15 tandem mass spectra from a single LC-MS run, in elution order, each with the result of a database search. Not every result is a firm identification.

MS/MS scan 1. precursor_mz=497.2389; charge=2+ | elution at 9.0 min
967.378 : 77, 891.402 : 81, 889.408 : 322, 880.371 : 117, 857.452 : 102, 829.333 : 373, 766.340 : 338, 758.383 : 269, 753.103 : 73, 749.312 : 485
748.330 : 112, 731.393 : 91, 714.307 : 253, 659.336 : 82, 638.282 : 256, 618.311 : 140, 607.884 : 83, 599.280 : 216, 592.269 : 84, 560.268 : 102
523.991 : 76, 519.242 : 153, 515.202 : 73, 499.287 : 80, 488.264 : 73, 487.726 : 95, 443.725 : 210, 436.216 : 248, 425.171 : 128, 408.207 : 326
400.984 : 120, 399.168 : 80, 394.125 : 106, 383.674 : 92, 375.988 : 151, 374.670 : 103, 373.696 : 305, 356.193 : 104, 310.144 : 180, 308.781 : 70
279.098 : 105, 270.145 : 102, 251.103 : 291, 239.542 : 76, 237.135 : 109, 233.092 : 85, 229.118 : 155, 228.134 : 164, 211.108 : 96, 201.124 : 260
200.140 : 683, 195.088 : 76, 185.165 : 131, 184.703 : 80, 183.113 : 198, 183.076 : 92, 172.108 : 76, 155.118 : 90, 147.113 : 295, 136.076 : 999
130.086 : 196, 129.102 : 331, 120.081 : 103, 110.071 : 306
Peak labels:
129.102: y1-H2O+
130.086: y1-NH3+
147.113: y1+
200.140: a2+
211.108: b2-NH3+
228.134: b2+
310.144: y2+
356.193: b3+
374.670: y6-H2O++
383.674: y6++
425.171: y3+
638.282: y5+
748.330: y6-H2O+
749.312: y6-NH3+
766.340: y6+
Sequence: NLQNVDM(diox)K, 90%
Modified residues: dioxidation on M7
Chemical formula: C39H68N12O16S
Theoretical neutral mass: 992.4597 Da
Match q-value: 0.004
Taxon: Homo sapiens
Order taken from the database: N1-L2, N4-V5

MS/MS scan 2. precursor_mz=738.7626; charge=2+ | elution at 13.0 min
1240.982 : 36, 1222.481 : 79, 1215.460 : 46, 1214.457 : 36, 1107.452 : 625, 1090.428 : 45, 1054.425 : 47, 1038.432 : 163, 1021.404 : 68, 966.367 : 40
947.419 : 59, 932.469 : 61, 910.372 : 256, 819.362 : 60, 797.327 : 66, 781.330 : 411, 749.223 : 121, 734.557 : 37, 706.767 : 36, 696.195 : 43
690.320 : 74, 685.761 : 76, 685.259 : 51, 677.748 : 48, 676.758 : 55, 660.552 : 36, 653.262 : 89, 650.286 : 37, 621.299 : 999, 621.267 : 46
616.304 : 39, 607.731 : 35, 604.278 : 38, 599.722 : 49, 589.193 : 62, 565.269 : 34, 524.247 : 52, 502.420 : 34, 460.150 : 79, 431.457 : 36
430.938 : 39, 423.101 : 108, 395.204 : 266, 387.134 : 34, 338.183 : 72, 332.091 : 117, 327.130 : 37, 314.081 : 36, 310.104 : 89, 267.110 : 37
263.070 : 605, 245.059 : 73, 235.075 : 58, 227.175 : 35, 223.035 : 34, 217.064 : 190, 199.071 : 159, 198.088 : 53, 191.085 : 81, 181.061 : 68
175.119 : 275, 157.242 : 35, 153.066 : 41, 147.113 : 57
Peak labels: no assignments
Sequence: unassigned

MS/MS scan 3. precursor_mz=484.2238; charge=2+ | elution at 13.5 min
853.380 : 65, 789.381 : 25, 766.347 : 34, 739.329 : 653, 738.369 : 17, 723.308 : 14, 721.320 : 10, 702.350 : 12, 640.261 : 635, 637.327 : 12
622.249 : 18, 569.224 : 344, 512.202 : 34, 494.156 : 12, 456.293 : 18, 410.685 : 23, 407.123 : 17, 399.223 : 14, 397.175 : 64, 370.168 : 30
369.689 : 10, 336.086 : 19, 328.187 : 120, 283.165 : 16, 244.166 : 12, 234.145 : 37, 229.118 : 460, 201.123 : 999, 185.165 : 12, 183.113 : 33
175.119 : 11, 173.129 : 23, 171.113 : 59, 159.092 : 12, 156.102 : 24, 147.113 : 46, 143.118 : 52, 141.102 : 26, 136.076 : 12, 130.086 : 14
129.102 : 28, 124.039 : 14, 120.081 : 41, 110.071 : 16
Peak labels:
129.102: y1-H2O+
130.086: y1-NH3+
143.118: internal VA-CO
147.113: y1+
171.113: internal VA
201.123: a2+
229.118: b2+
234.145: y2+
328.187: b3+
336.086: internal GDM(diox)
370.168: y7++
397.175: y3+
399.223: b4+
407.123: internal AGDM(diox)
512.202: y4+
569.224: y5+
622.249: y6-H2O+
640.261: y6+
721.320: y7-H2O+
739.329: y7+
Sequence: DIVAGDM(diox)SK, 90%
Modified residues: dioxidation on M7
Chemical formula: C38H66N10O17S
Theoretical neutral mass: 966.4328 Da
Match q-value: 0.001
Taxon: Homo sapiens
Order taken from the database: D1-I2

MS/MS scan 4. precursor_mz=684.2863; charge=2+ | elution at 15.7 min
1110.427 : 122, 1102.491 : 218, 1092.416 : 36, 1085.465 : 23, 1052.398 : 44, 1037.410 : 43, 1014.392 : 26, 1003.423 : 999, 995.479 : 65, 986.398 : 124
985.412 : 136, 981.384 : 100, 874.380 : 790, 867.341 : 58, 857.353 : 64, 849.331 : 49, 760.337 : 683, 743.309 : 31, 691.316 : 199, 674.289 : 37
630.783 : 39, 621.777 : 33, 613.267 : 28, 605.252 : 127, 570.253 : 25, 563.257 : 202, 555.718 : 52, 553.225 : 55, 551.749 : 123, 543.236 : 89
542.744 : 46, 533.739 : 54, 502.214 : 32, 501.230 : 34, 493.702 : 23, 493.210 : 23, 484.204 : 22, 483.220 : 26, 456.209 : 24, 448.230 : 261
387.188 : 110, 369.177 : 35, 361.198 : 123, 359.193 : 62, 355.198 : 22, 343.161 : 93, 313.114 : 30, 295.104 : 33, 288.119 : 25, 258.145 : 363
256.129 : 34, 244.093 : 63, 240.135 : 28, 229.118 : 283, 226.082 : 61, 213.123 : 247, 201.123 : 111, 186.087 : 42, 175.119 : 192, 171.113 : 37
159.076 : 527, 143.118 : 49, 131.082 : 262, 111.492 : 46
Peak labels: no assignments
Sequence: no reliable match

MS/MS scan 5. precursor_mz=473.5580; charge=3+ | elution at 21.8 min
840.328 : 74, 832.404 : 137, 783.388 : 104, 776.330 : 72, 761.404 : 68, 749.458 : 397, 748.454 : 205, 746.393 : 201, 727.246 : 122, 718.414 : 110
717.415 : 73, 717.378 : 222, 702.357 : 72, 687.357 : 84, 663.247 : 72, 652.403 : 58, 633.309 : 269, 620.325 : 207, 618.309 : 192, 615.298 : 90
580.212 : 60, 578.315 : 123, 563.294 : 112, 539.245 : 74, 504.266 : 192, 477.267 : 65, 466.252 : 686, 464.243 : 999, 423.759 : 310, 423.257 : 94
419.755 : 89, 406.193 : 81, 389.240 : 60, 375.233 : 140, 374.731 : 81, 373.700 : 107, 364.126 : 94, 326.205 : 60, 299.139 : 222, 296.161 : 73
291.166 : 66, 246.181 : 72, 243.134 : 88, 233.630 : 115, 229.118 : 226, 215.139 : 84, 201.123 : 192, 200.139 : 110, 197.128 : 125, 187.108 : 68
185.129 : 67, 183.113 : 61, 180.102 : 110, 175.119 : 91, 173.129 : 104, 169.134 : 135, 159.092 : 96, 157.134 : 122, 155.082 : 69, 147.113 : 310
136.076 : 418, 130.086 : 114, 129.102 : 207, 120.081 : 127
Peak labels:
175.119: y1+
233.630: y4++
466.252: y4+
580.212: b5+
663.247: b6-CH4SO+
727.246: b6+
776.330: b7-CH4SO+
840.328: b7+
Sequence: LMDM(diox)GM(ox)LLPGHR, 20%; LM(diox)DMGM(ox)LLPGHR, 10%

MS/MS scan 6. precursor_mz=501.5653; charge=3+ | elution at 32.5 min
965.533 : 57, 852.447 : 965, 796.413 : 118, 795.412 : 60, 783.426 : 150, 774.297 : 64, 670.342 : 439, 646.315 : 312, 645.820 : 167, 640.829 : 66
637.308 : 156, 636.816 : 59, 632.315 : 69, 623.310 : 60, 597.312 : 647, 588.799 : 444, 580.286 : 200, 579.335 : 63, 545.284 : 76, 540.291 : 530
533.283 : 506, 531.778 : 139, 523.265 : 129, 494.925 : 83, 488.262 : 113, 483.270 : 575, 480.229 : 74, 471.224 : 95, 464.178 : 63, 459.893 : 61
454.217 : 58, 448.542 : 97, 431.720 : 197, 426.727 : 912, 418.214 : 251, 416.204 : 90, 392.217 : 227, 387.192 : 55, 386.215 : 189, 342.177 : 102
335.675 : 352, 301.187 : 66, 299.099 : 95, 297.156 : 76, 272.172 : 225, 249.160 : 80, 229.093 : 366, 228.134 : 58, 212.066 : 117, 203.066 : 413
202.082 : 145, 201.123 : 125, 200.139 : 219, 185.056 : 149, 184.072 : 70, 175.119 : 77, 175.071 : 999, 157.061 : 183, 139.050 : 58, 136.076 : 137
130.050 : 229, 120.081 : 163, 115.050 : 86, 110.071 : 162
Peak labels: no assignments
Sequence: unassigned

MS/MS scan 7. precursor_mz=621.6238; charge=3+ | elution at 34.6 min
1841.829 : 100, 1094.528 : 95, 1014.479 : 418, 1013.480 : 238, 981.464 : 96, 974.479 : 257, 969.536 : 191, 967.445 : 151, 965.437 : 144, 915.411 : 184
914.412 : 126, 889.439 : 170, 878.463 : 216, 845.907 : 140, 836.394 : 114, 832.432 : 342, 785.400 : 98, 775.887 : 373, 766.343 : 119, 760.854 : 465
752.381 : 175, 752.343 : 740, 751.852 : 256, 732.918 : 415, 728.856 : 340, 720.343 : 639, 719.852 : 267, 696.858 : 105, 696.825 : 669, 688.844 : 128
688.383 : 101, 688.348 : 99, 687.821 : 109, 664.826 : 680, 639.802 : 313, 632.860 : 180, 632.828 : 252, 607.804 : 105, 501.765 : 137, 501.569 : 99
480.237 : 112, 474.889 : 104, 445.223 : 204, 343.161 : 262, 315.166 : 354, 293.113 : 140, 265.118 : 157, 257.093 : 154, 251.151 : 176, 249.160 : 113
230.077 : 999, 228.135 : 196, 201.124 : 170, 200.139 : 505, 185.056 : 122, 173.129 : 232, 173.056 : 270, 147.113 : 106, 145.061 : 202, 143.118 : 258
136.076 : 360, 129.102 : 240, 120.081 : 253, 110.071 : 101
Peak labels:
110.071: imm. H
145.061: a2+
173.056: b2+
228.135: internal GGL
230.077: b3+
315.166: a4+
343.161: b4+
445.223: y7++
501.765: y8++
607.804: y10-CH4SO++
639.802: y10++
664.826: y11-CH4SO++
687.821: y11-H2O++
696.825: y11++
728.856: y12-CH4SO++
751.852: y12-H2O++
752.343: y12-NH3++
752.381: y6+
760.854: y12++
845.907: y14++
889.439: y7+
Sequence: DGGLQNM(ox)ELHGMIM(diox)LR, 50%; DGGLQNM(ox)ELHGM(diox)IMLR, 35%
Taxon: Homo sapiens

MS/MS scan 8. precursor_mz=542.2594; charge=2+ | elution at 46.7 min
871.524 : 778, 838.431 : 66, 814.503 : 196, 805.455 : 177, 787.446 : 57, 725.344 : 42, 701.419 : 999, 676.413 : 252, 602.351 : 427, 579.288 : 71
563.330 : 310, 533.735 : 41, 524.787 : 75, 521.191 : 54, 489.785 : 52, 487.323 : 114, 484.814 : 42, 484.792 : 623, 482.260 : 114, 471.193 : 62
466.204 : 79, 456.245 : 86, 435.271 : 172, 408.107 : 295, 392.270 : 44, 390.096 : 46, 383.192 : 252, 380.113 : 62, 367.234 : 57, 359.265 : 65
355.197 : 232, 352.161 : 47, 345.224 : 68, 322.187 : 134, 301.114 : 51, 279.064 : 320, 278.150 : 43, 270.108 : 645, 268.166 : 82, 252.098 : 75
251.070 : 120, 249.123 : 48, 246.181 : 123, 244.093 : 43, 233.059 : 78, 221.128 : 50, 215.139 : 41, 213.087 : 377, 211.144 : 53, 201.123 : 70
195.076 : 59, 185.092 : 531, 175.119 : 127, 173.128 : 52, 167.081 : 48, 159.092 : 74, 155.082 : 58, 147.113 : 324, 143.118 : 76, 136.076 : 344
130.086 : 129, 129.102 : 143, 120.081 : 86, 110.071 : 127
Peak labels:
120.081: imm. F
175.119: y1+
251.070: a2+
279.064: b2+
322.187: y2+
380.113: a3+
390.096: b3-H2O+
408.107: b3+
435.271: y3+
521.191: b4+
563.330: y4+
676.413: y5+
787.446: y6-H2O+
805.455: y6+
Sequence: M(diox)DELQLFR, 90%
Modified residues: dioxidation on M1
Chemical formula: C46H74N12O16S
Theoretical neutral mass: 1082.5066 Da
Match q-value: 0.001
Taxon: Homo sapiens
Order taken from the database: M1-D2

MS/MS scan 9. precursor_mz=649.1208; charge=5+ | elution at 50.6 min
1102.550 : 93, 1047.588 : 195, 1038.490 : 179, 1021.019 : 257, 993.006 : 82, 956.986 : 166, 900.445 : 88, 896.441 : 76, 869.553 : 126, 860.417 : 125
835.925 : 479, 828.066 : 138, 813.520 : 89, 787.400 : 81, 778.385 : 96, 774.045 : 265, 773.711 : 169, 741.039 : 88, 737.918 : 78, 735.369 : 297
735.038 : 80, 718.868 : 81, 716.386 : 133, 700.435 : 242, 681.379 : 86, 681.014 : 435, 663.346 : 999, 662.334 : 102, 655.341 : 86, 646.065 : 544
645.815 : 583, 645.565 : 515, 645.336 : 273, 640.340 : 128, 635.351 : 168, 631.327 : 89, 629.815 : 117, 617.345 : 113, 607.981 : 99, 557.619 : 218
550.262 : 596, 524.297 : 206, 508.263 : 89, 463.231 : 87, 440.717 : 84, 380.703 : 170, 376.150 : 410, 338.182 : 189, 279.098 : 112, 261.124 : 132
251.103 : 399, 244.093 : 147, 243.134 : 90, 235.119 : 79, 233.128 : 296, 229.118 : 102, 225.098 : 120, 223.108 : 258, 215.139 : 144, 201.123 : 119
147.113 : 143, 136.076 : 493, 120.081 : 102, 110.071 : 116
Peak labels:
110.071: imm. H
136.076: imm. Y
147.113: y1+
201.123: internal SL
215.139: internal LE-CO
225.098: b2+
229.118: internal DL
233.128: internal PY-CO
235.119: internal PH
243.134: internal LE
251.103: internal YD-CO
261.124: internal PY
279.098: internal YD
338.182: b3+
376.150: internal PYD
380.703: b7++
463.231: internal PHIN(deam)
508.263: y4+
550.262: b5+
557.619: y14+++
635.351: a6+
645.336: b6-H2O+
662.334: y11++
663.346: b6+
681.014: y18+++
718.868: y12++
735.369: y19+++
773.711: y20+++
774.045: y20+++ 13C
787.400: y13++
828.066: y21+++
835.925: y14++
860.417: y22+++
896.441: y7+
900.445: y15++
956.986: y16++
1021.019: y18++
1038.490: b9+
1102.550: y19++
Sequence: HSLPDLPYDYGALEPHIN(deam)AQIM(ox)QLHHSK, 80%; HSLPDLPYDYGALEPHINAQ(deam)IM(ox)QLHHSK, 15%
Taxon: Homo sapiens

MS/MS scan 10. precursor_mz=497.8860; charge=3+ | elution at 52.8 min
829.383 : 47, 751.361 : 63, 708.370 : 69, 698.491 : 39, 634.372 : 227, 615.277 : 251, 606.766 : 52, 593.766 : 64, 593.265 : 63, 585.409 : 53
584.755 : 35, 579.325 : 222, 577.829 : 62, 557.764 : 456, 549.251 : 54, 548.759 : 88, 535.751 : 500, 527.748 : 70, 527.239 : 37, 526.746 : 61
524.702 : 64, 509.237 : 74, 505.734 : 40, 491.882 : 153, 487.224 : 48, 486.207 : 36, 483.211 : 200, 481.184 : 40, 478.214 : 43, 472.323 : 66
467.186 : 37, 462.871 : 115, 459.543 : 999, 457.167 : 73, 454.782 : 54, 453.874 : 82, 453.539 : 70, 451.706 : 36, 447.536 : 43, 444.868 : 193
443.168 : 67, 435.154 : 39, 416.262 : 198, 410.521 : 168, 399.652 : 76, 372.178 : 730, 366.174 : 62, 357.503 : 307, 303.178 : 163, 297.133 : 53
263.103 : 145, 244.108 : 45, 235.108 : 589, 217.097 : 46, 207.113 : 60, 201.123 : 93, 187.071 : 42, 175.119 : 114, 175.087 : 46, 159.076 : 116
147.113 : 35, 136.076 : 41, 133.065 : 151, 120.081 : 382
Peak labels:
120.081: imm. F
136.076: imm. Y
175.119: y1+
235.108: a2+
263.103: b2+
303.178: y2+
372.178: y9+++
410.521: y10+++
416.262: y3+
457.167: b4-H2O+
459.543: y11+++
491.882: prec-H2O+++
509.237: y8++
548.759: y9-H2O++
549.251: y9-NH3++
557.764: y9++
579.325: y4+
606.766: y10-NH3++
615.277: y10++
Sequence: DFDPAVTEYIQR and a calcium ion in place of two protons (+37.947 Da), position not fixed by the fragments, 90%
Taxon: Homo sapiens

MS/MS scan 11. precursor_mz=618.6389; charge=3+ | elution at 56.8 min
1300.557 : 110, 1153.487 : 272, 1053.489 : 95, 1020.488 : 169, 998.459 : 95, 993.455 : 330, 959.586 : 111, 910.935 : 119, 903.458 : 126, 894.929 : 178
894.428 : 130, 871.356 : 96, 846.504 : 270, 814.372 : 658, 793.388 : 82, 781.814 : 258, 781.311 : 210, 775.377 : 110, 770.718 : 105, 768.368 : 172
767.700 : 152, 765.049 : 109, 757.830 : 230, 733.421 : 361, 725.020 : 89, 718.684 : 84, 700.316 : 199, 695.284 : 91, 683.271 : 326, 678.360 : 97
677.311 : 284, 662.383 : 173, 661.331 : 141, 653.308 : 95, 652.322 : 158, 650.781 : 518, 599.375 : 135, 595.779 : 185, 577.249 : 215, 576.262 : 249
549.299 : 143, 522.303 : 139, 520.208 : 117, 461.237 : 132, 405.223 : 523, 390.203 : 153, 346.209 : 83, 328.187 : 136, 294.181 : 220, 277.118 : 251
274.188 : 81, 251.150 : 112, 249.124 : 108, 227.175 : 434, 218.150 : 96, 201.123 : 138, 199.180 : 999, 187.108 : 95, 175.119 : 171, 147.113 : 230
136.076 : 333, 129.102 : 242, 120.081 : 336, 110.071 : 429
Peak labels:
110.071: imm. H
120.081: imm. F
175.119: y1+
199.180: a2+
227.175: b2+
274.188: y2+
328.187: internal LDV
577.249: y9++
650.781: y10++
700.316: y11++
757.830: y12++
814.372: y13++
993.455: y8+
1153.487: y9+
1300.557: y10+
Sequence: LILDVFC(cam)GSQM(diox)HFVR, 85%
Modified residues: carbamidomethylation on C7 and dioxidation on M11
Chemical formula: C82H128N22O23S2
Theoretical neutral mass: 1852.8964 Da
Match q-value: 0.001
Taxon: Homo sapiens
Order taken from the database: G8-F13

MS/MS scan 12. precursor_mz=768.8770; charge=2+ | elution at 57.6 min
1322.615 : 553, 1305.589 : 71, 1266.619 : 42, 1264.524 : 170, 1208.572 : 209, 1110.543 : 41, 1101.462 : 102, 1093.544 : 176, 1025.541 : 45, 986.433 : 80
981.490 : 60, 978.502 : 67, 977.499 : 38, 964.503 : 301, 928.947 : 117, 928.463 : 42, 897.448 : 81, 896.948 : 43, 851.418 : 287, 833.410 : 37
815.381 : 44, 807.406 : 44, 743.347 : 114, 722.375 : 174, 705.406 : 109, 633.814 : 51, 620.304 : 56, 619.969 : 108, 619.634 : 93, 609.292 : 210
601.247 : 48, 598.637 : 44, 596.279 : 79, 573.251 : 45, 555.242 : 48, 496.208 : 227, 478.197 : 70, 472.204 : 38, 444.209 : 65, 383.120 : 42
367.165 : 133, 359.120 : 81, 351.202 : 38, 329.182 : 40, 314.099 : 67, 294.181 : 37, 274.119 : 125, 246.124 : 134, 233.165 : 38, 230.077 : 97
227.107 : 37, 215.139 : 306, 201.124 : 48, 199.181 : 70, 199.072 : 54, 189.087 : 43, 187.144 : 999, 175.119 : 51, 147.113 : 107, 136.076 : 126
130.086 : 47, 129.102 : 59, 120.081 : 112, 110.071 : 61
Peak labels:
129.102: y1-H2O+
130.086: y1-NH3+
147.113: y1+
187.144: a2+
215.139: b2+
230.077: internal ND
329.182: b3+
359.120: internal NDE
367.165: y3+
444.209: b4+
472.204: internal LNDE
478.197: y4-H2O+
496.208: y4+
555.242: b5-H2O+
573.251: b5+
596.279: y10-NH3++
609.292: y5+
722.375: y6+
815.381: b7+
833.410: y7-H2O+
851.418: y7+
928.463: b8+
964.503: y8+
1093.544: y9+
1208.572: y10+
1305.589: y11-NH3+
1322.615: y11+
Sequence: TLNDELEIIEGM(diox)K, 90%
Modified residues: dioxidation on M12
Chemical formula: C64H109N15O26S
Theoretical neutral mass: 1535.7389 Da
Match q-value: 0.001
Taxon: Homo sapiens
Order taken from the database: T1-L2, G11-M12

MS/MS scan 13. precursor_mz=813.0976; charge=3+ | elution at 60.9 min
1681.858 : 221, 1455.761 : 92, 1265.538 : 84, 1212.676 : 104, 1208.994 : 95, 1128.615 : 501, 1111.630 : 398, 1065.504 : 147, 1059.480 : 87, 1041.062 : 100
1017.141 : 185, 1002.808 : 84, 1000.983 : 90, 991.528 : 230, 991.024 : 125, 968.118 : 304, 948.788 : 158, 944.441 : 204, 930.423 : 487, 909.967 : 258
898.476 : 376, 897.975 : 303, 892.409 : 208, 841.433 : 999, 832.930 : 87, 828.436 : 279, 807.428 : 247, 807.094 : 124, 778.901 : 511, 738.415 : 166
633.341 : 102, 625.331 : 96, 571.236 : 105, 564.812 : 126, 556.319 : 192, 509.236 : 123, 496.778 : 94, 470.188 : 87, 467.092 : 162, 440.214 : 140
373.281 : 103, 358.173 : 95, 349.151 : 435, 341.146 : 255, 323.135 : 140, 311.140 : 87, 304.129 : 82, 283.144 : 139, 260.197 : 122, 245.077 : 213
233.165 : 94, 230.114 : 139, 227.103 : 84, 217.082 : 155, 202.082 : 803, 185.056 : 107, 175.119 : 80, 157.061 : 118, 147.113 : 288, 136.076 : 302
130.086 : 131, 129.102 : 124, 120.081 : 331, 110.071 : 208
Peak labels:
120.081: imm. F
129.102: y1-H2O+
130.086: y1-NH3+
147.113: y1+
230.114: b2+
341.146: b3-NH3+
358.173: b3+
440.214: b4-NH3+
470.188: internal PEGGE
556.319: y8++
571.236: internal PEGGET
625.331: b6-H2O+
738.415: b7-H2O+
807.094: prec-H2O+++
807.428: prec-NH3+++
841.433: y14++
897.975: y15++
898.476: y15++ 13C
991.024: y17++
991.528: y17++ 13C
1111.630: y8+
1212.676: y9+
1455.761: y12+
1681.858: y14+
Sequence: QTQVSVLPEGGETPLFK(cam)QFFK, 35%

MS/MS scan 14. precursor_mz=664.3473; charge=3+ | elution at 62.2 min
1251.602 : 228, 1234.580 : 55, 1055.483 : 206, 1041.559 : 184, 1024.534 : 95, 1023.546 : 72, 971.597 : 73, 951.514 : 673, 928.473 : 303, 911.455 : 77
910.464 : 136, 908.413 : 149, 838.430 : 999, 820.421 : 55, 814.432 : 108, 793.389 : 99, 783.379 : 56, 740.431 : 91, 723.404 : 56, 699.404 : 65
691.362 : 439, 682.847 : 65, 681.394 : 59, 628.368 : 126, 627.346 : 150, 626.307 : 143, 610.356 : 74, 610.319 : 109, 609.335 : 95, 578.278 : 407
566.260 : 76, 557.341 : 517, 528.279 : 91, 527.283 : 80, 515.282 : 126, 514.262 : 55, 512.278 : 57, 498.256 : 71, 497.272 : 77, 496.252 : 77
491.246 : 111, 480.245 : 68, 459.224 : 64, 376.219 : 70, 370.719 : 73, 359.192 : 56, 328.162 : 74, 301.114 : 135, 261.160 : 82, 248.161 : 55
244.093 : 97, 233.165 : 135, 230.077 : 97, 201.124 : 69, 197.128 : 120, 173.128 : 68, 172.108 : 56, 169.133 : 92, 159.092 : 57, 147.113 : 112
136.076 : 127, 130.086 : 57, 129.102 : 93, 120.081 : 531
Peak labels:
120.081: imm. F
129.102: y1-H2O+
130.086: y1-NH3+
147.113: y1+
173.128: a2+
201.124: b2+
328.162: internal VNN
459.224: internal PVFD
528.279: b5+
566.260: y4+
609.335: b6-H2O+
610.319: b6-NH3+
626.307: y10++
627.346: b6+
682.847: y11++
723.404: b7-NH3+
740.431: b7+
793.389: y6+
908.413: y7+
1055.483: y8+
1234.580: y10-NH3+
1251.602: y10+
Sequence: ISVNNVLPVFDNLM(diox)QQK, 90%
Modified residues: dioxidation on M14
Chemical formula: C87H143N23O28S
Theoretical neutral mass: 1990.0194 Da
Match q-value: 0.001
Taxon: Homo sapiens
Order taken from the database: I1-S2, V3-N5, P8-V9, N12-L13, M14-Q16

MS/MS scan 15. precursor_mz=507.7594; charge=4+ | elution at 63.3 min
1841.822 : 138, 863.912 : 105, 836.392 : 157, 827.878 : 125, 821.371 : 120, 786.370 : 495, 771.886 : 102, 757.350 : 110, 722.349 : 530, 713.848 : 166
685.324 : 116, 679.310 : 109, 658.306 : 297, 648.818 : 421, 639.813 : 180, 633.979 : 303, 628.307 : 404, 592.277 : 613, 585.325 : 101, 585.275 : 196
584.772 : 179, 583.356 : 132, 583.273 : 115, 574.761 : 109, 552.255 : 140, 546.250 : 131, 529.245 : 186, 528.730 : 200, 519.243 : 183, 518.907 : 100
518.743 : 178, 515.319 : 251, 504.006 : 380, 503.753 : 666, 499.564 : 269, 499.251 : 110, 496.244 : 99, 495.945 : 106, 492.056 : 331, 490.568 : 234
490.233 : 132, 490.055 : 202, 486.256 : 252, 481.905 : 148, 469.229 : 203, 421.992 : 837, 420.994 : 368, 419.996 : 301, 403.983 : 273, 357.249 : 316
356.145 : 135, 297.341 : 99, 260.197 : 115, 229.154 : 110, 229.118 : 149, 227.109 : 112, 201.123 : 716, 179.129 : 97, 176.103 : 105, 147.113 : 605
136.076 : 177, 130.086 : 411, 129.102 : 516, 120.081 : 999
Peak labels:
120.081: imm. F
129.102: y1-H2O+
130.086: y1-NH3+
147.113: y1+
179.129: y3++
260.197: y2+
356.145: b3-NH3+
357.249: y3+
469.229: b4-NH3+
486.256: b4+
515.319: y5+
518.743: y9++
519.243: y9++ 13C
583.273: y10-H2O++
585.325: b5+
592.277: y10++
639.813: y11-H2O++
648.818: y11++
722.349: y12++
757.350: b12++
771.886: y13++
827.878: b14-NH3++
836.392: b14++
Sequence: KEDLVFIFWAPESAPLK, carrying a calcium ion in place of two protons (+37.947 Da) at an undetermined site, 90%

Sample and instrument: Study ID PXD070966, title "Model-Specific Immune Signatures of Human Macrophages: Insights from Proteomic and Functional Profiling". Taxon: Homo sapiens. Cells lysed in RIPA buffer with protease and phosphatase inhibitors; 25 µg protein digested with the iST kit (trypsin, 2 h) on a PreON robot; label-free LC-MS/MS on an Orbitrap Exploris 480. Sample details: material: PBMC-derived macrophages; treatment: untreated; time: 48 h; medium: RPMI-1640 with 5% human serum and M-CSF. Proteins were subjected to digestion with trypsin. The spectra come from Orbitrap Exploris 480, and fragmentation was by HCD.